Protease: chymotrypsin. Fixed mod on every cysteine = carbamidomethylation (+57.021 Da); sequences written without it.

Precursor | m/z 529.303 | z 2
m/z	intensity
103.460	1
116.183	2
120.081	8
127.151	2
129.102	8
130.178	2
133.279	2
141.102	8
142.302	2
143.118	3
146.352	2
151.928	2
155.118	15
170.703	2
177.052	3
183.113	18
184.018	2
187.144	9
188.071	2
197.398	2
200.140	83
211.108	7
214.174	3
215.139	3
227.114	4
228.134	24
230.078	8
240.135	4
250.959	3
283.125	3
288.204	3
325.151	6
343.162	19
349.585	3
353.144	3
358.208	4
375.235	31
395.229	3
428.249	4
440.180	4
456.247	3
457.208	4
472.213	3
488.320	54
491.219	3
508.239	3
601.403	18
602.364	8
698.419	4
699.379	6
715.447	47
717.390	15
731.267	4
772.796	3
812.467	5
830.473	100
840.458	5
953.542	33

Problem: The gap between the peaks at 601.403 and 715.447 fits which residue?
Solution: A gap of 114.044 fits asparagine (N), residue mass 114.043.

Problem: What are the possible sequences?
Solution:
- NLDNIISRL	confident

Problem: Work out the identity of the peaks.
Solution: y7 (830.473) | a2 (200.140) | y4 (488.320) | y6 (715.447) | y3 (375.235) | b2 (228.134) | b3 (343.162) | y5 (601.403) | int. DN (230.078) | b2-NH3 (211.108) | b3-H2O (325.151) | y7-H2O (812.467) | b4-NH3 (440.180) | b4 (457.208) | y6-NH3 (698.419) | y3-NH3 (358.208) | int. NIIS (428.249) | y2 (288.204) | int. LDNI (456.247)

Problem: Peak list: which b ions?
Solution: b2, b3 and b4.

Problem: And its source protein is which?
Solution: Serine/threonine-protein phosphatase PP1-beta (gsp-2, P48727), residues 7 to 15.